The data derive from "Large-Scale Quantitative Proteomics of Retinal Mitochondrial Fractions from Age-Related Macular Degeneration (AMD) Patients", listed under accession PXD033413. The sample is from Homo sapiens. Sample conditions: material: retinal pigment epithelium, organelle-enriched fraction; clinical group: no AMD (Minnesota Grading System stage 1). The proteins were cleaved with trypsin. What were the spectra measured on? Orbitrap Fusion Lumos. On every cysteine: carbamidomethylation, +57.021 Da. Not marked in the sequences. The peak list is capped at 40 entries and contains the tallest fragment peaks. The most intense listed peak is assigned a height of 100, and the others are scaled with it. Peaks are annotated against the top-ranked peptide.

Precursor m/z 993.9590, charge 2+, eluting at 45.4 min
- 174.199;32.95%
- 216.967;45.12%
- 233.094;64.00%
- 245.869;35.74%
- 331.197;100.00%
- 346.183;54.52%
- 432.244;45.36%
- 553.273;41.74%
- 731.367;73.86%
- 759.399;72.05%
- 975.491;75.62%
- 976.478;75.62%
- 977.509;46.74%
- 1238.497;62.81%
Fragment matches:
ion	m/z
b2	233.094
y3	331.197
b3	346.183
y4	432.244
y7	731.367
Proposed peptide: TMIVHDDVESEPAMTPSK [probable]
Mods: none
Chemical formula: C83H135N21O31S2
Monoisotopic mass: 1985.9074 Da
Mass error: -2.0 ppm
Explained intensity: 41%
Backbone bonds with an ion: 5 of 17
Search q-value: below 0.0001
Organism: Homo sapiens
Precursor neutral mass: 1985.903 Da